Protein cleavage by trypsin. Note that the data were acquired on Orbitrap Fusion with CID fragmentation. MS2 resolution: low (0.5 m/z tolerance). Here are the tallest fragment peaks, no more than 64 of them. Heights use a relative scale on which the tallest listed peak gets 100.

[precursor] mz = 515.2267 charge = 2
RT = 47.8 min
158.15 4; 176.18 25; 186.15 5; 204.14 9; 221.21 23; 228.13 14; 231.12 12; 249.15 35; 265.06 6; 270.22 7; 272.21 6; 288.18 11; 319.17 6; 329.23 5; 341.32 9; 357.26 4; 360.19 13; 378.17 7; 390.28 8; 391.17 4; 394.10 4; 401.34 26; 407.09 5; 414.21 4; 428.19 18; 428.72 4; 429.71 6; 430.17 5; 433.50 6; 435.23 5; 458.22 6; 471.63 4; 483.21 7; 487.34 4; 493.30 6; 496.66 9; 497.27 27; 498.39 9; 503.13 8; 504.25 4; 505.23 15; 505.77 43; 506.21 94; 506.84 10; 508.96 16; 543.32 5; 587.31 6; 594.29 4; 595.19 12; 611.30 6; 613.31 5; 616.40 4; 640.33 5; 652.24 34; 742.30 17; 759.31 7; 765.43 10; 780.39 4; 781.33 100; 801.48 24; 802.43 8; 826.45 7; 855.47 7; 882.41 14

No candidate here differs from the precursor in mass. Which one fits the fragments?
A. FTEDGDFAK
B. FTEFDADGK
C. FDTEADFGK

Chosen: B (FTEFDADGK). Ion types: b and y; matched: 7 for A, 12 for B and 4 for C.

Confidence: 99%
Peak labels:
y2: 204.14
y3: 319.17
y4: 390.28
y5: 505.23
y6: 652.24
y7: 781.33
y8: 882.41
b2: 249.15
b3: 378.17
b5: 640.33
b7: 826.45
y2-H2O: 186.15
b2-H2O: 231.12
b3-H2O: 360.19
a2: 221.21
a4: 497.27
precursor-H2O(2+): 506.21